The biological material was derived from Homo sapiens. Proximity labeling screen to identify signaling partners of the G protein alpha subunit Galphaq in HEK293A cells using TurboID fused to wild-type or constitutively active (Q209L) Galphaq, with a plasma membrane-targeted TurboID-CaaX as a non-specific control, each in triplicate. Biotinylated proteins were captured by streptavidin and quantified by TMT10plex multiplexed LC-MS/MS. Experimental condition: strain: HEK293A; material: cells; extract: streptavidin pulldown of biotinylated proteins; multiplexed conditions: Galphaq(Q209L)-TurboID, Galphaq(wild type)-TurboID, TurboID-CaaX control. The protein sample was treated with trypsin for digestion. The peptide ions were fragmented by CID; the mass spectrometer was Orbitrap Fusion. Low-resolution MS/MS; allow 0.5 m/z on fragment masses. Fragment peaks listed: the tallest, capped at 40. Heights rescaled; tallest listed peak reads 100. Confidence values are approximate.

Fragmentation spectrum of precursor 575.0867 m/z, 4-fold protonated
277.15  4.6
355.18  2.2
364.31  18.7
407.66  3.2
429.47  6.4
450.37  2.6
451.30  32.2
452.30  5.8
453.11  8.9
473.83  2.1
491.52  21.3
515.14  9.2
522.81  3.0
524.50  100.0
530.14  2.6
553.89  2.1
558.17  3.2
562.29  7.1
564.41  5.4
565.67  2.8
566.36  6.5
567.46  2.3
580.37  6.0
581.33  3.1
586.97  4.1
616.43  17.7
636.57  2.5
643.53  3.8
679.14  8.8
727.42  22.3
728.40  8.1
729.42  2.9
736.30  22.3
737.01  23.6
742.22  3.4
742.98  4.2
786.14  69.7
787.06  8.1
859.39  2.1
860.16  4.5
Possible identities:
1) [+304.2071]-K[+304.2071]GTNYLADVFEK[+304.2071] - 99%
Modifications: a TMTpro tag on the N-terminus, a TMTpro tag on K1 and a TMTpro tag on K12 | Precursor mass error: -3.1 ppm | Matched intensity: 44% | Backbone bonds with an ion: 7 of 11 | Source protein: Protein S100-A7 (S100A7, P31151) | Residues: 50-61
Fragment matches:
y3²⁺: 364.31
y1: 451.30
y1 iso1: 452.30
y2-H2O: 562.29
y2: 580.37
b5²⁺: 586.97
b6²⁺: 643.53
b7²⁺: 679.14
y3: 727.42
y3 iso1: 728.40
b8²⁺: 736.30
b9²⁺: 786.14